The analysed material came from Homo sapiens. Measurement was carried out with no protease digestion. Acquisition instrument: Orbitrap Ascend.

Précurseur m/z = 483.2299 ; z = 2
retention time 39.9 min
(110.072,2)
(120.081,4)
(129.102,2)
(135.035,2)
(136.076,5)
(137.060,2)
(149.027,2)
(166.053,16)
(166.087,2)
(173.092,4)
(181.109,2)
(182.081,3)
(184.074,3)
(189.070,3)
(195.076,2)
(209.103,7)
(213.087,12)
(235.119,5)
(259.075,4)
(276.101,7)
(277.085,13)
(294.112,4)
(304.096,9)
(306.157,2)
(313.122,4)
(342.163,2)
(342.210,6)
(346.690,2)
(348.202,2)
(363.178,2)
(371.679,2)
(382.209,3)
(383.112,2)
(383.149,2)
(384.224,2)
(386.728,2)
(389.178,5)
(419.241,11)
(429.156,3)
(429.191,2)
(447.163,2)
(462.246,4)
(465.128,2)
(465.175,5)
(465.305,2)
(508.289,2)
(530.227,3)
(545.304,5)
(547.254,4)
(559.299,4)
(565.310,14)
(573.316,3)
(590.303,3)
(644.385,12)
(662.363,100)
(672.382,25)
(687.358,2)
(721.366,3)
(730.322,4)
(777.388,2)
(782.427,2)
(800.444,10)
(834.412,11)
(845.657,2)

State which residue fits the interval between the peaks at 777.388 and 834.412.
For a gap of 57.024, the match is glycine (G), with residue mass 57.021.

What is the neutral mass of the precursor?
The neutral mass is 964.445 Da, from (m/z − 1.00728) × 2.

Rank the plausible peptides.
1) MGDPGARVY [99%]

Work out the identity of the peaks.
ion	m/z
y6	662.363
y5	565.310
y8	834.412
b3	304.096
a3	276.101
immonium Y	136.076
b2	189.070
y1	182.081
y7	777.388
y4	508.289
Looks chimeric with: LPHAPGVQM[Oxidation] (2+), giving y1 166.053, y2 294.112, b3 348.202, b4 419.241, y5 547.254, b6 573.316, b7 672.382, b8 800.444